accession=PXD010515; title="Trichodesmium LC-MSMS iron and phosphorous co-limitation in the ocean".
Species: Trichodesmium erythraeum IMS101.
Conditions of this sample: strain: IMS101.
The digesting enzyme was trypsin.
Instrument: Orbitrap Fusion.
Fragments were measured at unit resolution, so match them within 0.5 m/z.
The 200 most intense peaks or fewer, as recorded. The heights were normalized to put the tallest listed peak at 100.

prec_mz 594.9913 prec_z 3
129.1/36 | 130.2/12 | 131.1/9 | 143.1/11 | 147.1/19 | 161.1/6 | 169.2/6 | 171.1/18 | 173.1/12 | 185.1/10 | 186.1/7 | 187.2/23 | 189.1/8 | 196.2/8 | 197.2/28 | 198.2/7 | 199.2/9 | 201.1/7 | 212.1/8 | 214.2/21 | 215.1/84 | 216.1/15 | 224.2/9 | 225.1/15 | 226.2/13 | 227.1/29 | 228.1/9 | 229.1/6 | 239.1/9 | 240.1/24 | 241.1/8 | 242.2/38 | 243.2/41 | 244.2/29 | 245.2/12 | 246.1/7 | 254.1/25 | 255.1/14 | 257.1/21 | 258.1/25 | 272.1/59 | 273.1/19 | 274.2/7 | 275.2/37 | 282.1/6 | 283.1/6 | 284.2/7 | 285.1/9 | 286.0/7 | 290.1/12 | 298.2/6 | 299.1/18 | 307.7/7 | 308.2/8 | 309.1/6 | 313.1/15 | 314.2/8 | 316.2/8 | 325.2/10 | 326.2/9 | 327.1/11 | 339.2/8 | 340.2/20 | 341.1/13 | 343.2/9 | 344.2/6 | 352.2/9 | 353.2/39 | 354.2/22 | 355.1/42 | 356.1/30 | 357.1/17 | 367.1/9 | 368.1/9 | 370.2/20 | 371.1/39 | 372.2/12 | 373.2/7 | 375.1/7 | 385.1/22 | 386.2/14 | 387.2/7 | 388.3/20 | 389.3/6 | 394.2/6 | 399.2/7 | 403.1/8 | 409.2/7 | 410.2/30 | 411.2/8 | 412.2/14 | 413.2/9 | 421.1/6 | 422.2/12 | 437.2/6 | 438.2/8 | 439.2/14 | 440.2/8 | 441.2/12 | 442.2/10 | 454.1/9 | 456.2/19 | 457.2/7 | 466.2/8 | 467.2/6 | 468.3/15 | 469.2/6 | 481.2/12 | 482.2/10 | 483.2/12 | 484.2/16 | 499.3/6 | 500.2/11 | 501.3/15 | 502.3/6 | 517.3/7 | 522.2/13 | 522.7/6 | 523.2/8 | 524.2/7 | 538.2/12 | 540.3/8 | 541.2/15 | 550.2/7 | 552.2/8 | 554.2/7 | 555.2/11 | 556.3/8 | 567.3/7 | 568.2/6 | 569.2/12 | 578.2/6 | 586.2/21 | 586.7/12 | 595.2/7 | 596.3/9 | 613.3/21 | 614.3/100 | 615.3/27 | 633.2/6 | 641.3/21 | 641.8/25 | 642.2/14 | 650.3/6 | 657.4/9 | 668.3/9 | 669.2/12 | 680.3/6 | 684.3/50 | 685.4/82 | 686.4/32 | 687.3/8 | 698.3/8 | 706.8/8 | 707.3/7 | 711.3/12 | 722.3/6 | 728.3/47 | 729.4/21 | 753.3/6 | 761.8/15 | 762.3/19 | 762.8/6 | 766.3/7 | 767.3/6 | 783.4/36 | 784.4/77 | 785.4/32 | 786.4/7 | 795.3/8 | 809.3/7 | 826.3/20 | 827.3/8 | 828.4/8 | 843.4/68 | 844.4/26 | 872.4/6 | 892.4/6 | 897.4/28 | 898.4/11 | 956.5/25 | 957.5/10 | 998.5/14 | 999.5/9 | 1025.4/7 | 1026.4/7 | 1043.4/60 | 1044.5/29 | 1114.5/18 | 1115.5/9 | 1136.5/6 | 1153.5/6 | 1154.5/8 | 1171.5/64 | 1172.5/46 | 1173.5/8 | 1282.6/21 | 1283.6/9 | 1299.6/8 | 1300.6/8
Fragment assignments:
ion	m/z
y1 +K	147.1
y2 +K	275.2
y3 +I	388.3
y4 +E	517.3
y5 +P	614.3
y6 +N	728.3
y7 +D	843.4
y8 +L	956.5
y9 +S	1043.4
y9(2+)	522.2
y10 +A	1114.5
y11 +G	1171.5
y11(2+)	586.2
y12 +Q	1299.6
y12(2+)	650.3
y13(2+) +L	706.8
b2 +LE	243.2
b3 +Q	371.1
b4 +L	484.2
b6 +QG	669.2
y2-H2O	257.1
y2-NH3	258.1
y3-H2O	370.2
y4-H2O	499.3
y4-NH3	500.2
y6-NH3	711.3
b4-H2O	466.2
b7-H2O	722.3
a2	215.1
a3	343.2
a6 or y12-H2O(2+)	641.3
y7-NH3 or y15-H2O(2+)	826.3
b3 iso1	372.2
y3 iso1	389.3
y5 iso1	615.3
y6 iso1	729.4
y7 iso1	844.4
y8 iso1	957.5
y9 iso1	1044.5
y10 iso1	1115.5
y11 iso1	1172.5
y12 iso1	1300.6
Peptide call: LEQLQGASLDNPEIKK, probability 99%
Modifications: none
Chemical formula: C77H131N21O27
Precursor mass error: -0.1 ppm
Share of listed intensity explained: 33%
Bonds covered: 14 of 15
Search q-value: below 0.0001